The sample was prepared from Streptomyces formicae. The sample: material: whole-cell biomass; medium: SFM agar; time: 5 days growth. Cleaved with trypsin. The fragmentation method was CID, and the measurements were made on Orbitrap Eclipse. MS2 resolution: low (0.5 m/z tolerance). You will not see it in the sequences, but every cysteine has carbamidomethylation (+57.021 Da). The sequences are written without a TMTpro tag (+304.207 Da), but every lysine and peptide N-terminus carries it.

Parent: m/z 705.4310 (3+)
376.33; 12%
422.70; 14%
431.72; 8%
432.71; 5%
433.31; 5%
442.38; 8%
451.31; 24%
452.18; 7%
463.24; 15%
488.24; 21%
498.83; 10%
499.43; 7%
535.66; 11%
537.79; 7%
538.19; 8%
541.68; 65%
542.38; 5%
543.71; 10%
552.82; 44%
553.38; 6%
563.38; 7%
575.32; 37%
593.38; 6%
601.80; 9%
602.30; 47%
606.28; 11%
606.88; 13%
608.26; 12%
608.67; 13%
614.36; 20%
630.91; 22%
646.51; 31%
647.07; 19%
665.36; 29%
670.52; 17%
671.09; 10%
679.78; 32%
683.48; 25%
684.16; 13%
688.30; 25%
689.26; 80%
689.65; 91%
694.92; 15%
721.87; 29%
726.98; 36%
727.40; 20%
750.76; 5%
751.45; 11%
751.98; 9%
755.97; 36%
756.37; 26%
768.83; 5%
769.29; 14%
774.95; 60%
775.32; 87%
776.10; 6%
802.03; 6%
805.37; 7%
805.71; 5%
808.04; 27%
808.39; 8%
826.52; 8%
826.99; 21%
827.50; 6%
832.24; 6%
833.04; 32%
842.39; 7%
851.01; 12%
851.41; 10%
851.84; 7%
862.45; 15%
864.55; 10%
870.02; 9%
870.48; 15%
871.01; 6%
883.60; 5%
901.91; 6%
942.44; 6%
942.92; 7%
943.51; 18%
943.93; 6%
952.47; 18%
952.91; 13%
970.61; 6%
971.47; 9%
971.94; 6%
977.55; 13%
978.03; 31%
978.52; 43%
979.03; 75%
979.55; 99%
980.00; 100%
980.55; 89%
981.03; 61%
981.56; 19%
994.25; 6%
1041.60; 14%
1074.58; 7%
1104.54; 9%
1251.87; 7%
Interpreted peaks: 451.31 (y1 +K), 883.60 (y2 +K), 442.38 (y2²⁺), 498.83 (y3²⁺ +I), 563.38 (y4²⁺ +E), 606.88 (y5²⁺ +S), 826.99 (y9²⁺), 870.48 (y10²⁺ +S), 376.33 (b1 +A), 463.24 (b2 +S), 542.38 (b3-H2O), 452.18 (y1+i)
Ranking:
- ASPGVWSEIKK, fairly high, 90%
Molecular formula: C79[13C]21H163N17[15N]6O25; Calculated monoisotopic mass: 2113.2717 Da; Error: -0.3 ppm; Intensity explained: 7%; Bonds covered: 7 of 10; From protein: ThiJ/PfpI family protein (KY5_7926c, A0A291QN69); Protein positions: 112-122; Measured neutral mass: 2113.271 Da